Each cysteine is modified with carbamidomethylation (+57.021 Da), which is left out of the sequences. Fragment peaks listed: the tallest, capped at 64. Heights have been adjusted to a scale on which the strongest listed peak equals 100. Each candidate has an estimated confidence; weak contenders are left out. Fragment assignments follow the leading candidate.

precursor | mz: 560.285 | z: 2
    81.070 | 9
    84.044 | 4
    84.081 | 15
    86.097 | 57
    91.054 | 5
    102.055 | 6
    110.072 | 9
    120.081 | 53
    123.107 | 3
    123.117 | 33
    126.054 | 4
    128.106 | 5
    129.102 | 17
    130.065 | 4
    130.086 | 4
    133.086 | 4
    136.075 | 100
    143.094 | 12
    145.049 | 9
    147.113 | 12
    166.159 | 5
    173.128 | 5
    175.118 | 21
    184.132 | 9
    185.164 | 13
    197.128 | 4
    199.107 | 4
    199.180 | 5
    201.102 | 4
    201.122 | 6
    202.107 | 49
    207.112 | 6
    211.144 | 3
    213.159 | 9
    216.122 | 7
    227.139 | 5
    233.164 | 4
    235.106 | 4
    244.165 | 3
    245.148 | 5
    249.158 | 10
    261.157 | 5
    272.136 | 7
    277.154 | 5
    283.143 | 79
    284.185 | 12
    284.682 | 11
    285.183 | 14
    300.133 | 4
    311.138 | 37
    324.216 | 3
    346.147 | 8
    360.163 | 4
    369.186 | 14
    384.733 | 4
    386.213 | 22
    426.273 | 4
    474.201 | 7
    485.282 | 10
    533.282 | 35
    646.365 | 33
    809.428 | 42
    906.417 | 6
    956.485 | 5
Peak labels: y(1) 175.118 | y(3) 386.213 | y(4) 533.282 | y(5) 646.365 | y(6) 809.428 | b(2) 311.138 | b(3) 474.201 | y(2)-NH3 272.136 | y(3)-NH3 369.186 | a(2) 283.143 | LF-CO internal 233.164 | YL-CO internal 249.158 | LF internal 261.157 | YL internal 277.154 | L/I immonium 86.097 | F immonium 120.081 | Y immonium 136.075
Potential peptides: {"YFYLFPNR": "very high"}
Matched intensity: 58%; Observed mass: 1118.555 Da

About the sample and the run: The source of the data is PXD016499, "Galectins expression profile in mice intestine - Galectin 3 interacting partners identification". The material is from Mus musculus. Sample conditions: strain: C57BL/6; material: jejunum enterocytes. enzyme=trypsin. Fragmentation was done with HCD.